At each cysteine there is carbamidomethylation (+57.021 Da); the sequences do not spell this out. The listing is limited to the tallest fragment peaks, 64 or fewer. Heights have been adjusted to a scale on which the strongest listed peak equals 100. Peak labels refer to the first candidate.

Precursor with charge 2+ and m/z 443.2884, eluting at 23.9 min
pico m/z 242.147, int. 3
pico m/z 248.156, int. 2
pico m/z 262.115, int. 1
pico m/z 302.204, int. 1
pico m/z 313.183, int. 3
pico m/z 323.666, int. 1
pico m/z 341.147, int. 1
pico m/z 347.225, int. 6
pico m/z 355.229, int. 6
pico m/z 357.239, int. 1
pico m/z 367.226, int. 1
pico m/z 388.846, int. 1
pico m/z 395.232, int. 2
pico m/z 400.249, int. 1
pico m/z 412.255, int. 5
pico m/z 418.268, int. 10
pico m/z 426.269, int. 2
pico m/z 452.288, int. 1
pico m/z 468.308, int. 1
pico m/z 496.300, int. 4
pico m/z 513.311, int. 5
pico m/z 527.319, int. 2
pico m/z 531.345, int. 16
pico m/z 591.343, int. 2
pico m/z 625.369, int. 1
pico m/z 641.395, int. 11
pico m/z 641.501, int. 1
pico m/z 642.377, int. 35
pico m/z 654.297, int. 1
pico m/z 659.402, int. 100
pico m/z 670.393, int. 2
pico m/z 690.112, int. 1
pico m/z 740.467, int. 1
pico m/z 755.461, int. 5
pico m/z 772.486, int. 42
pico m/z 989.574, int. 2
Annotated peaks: 248.16 -> y(2), 347.23 -> y(3), 531.35 -> y(5), 659.40 -> y(6), 772.49 -> y(7), 355.23 -> b(3), 468.31 -> b(4), 400.25 -> y(4)-H2O, 641.40 -> y(6)-H2O, 642.38 -> y(6)-NH3, 755.46 -> y(7)-NH3, 242.15 -> internal LQ, 313.18 -> internal QLA, 426.27 -> internal LQLA
Top hit: LLQLAVTK
Confidence: high
Elemental formula: C41H76N10O11 | Intensity explained: 83% | Bonds covered: 6 of 7 | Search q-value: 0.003

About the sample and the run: organism=Periconia digitata. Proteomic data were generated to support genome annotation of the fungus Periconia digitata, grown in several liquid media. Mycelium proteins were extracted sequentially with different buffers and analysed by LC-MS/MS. Protein cleavage by trypsin. Tandem mass spectra were obtained on timsTOF Pro.